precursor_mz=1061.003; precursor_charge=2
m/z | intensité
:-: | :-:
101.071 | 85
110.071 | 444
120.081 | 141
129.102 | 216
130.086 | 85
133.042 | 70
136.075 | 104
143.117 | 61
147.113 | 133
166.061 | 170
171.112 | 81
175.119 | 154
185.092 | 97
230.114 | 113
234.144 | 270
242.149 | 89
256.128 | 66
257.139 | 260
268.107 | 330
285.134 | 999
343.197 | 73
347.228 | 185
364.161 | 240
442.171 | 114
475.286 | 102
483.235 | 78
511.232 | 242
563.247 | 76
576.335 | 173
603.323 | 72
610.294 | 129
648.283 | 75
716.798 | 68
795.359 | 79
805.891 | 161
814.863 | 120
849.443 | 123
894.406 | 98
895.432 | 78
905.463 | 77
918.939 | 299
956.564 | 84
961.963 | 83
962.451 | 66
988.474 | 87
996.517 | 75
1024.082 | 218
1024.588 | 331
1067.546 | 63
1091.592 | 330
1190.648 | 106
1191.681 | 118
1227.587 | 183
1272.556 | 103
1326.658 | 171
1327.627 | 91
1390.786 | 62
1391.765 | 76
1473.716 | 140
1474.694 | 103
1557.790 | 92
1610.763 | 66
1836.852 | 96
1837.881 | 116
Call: FHPEHFVC(+57.02)AFC(+57.02)LTQLSK
Est. probability: 99%
Next best: none
Modified residues: carbamidomethylation on C8 and carbamidomethylation on C11 | Calculated monoisotopic mass: 2119.9972 Da | Taxon: Homo sapiens | Precursor neutral mass: 2119.991 Da | Residues whose order the peaks leave open: F1-H2, P3-E4
Annotated peaks: 101.07: imm. Q, 110.07: imm. H, 120.08: imm. F, 129.10: y1-18, 130.09: y1-17, 133.04: imm. C(cam), 147.11: y1, 230.11: int TQ, 234.14: y2, 242.15: int QL, 257.14: a2, 285.13: b2, 343.20: int LTQ, 347.23: y3, 364.16: int HPE, 475.29: y4, 483.24: a4, 511.23: b4, 563.25: b9^2, 576.34: y5, 610.29: int PEHFV, 648.28: b5, 716.80: b11^2, 795.36: b6, 805.89: y13^2, 814.86: b13-18^2, 849.44: y7, 918.94: y15^2, 996.52: y8, 1067.55: y9, 1227.59: y10, 1272.56: b10, 1326.66: y11, 1473.72: y12, 1610.76: y13, 1836.85: y15

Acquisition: This one is from Homo sapiens. Fragmentation mode: HCD.